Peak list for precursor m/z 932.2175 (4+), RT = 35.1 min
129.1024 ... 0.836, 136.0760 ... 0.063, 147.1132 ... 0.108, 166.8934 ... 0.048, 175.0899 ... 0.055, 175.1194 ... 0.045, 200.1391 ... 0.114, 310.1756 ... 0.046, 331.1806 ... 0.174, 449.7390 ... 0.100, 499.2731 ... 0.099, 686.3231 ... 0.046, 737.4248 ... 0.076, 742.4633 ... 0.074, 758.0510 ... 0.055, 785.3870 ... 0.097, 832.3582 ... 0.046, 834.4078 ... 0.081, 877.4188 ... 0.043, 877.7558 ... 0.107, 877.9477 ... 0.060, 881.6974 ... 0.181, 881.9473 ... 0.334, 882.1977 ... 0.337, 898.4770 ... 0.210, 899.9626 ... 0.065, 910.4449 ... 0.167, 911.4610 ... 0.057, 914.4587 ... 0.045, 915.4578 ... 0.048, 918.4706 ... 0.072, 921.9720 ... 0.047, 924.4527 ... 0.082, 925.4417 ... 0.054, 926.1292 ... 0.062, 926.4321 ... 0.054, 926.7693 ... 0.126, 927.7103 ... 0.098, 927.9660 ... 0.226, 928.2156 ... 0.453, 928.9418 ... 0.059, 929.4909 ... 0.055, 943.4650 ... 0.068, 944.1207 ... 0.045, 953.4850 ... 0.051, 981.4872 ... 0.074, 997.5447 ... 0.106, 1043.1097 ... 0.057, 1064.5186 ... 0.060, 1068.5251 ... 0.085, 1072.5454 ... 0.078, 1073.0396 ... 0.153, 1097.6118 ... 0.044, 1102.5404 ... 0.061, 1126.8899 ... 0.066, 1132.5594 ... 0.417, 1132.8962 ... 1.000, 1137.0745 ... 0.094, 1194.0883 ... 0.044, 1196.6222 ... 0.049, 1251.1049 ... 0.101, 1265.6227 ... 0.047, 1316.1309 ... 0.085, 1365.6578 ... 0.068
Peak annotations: {"147.1132": "y1+", "310.1756": "y2+", "737.4248": "y6+", "953.4850": "y8+", "1068.5251": "y9+", "1196.6222": "y10+", "1072.5454": "y18++", "758.0510": "y19+++", "1194.0883": "y20++", "1251.1049": "y21++", "834.4078": "y21+++", "877.4188": "y22+++", "910.4449": "y23+++", "943.4650": "y24+++", "1132.5594": "y29+++", "881.6974": "y30++++", "331.1806": "b3+", "686.3231": "b6+", "785.3870": "b7+", "898.4770": "b8+", "449.7390": "b8++", "997.5447": "b9+", "499.2731": "b9++", "1265.6227": "b22++", "129.1024": "y1-H2O+", "175.0899": "a2+", "927.7103": "precursor-H2O++++", "927.9660": "precursor-NH3++++", "136.0760": "Y immonium", "877.7558": "y22+++ isotope", "881.9473": "y30++++ isotope", "882.1977": "y30++++ 2nd isotope", "928.2156": "precursor-NH3++++ isotope", "1073.0396": "y18++ isotope", "1132.8962": "y29+++ isotope"}
Top hit: MAKPEEVLVVENDQGEVVREFMKDTDSINLYK
How sure: 99%
Modified residues: none
Calculated mass: 3724.8328 Da
Mass error: +2.2 ppm
Intensity explained: 77%
Bond coverage: 17 of 31

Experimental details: The specimen is from Homo sapiens. Sample details: clinical group: histologically normal; time: fetal; material: ovary; extract: basic reversed-phase peptide fractionation; method: basic reversed-phase fractionation, LTQ Orbitrap Velos; fraction: 24. Digestion protease: trypsin. Fragmentation: HCD.